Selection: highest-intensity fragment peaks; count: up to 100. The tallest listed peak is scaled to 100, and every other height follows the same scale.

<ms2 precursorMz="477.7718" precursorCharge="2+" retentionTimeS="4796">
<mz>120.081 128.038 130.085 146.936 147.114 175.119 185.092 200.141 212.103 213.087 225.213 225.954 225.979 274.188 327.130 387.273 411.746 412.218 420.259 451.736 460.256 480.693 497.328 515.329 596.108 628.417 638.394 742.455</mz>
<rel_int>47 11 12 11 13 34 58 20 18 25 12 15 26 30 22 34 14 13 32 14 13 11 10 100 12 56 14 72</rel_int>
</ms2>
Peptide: DPNIQIVR (prob. 0.99)
Modifications: none | Calculated mass: 953.5294 Da | Mass error: -0.4 ppm | Intensity explained: 66% | Backbone bonds with an ion: 7 of 7
Fragment ions:
175.119 y_1
274.188 y_2
387.273 y_3
515.329 y_4
628.417 y_5
742.455 y_6
420.259 y_7++
213.087 b_2
327.130 b_3
411.746 y_7-NH3++
185.092 a_2
212.103 int. PN

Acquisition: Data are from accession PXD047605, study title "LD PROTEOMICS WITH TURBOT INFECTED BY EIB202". Derived from Scophthalmus maximus. Liver homogenised in sucrose buffer, lipid droplets purified by ultracentrifugation and washing, proteins extracted; 4D label-free LC-MS/MS on Q Exactive HF. Recorded for this sample: material: liver lipid droplets; time: 48 hours post-injection; treatment: PBS injection (control). The digest was prepared with trypsin. For these measurements the instrument was Q Exactive HF and fragmentation was done by HCD.